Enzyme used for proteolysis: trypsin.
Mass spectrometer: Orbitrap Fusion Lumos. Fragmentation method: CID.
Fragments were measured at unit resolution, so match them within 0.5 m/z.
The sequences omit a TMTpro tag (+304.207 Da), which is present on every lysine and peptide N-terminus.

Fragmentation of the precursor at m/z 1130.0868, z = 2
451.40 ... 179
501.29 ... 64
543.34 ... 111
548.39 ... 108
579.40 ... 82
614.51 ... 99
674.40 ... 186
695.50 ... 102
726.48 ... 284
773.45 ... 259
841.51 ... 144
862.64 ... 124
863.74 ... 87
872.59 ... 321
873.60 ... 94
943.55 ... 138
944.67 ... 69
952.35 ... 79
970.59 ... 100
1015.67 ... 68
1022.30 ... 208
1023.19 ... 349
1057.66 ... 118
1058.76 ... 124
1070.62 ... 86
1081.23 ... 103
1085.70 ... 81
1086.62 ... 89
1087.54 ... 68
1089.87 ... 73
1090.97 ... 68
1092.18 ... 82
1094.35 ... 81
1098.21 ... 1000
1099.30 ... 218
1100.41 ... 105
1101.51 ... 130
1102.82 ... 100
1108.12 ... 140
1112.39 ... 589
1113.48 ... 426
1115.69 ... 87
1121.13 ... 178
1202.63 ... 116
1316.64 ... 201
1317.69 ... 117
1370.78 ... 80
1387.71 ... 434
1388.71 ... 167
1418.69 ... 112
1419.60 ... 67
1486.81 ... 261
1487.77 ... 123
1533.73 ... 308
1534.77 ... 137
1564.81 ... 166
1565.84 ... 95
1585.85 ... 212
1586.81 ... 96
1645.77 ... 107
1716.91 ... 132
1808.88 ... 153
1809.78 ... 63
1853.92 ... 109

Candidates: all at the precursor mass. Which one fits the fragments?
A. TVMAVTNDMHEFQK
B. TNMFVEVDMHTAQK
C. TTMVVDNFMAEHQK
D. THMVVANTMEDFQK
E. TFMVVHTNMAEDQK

Which one? D, THMVVANTMEDFQK. Matched b and y ions per candidate: 6 for A, 4 for B, 4 for C, 22 for D and 5 for E.

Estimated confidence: confident, 99%
Peak assignments:
451.40 y1 +K
579.40 y2 +Q
726.48 y3 +F
841.51 y4 +D
970.59 y5 +E
1101.51 y6 +M
1202.63 y7 +T
1316.64 y8 +N
1387.71 y9 +A
1486.81 y10 +V
1585.85 y11 +V
1716.91 y12 +M
1853.92 y13 +H
543.34 b2 +TH
674.40 b3 +M
773.45 b4 +V
872.59 b5 +V
943.55 b6 +A
1057.66 b7 +N
1418.69 b10 +TME
1533.73 b11 +D
1808.88 b13 +FQ
1370.78 y9-NH3
1121.13 p-H2O(2+)
873.60 b5 M+1
944.67 b6 M+1
1317.69 y8 M+1
1388.71 y9 M+1
1419.60 b10 M+1
1487.77 y10 M+1
1534.77 b11 M+1
1586.81 y11 M+1
1809.78 b13 M+1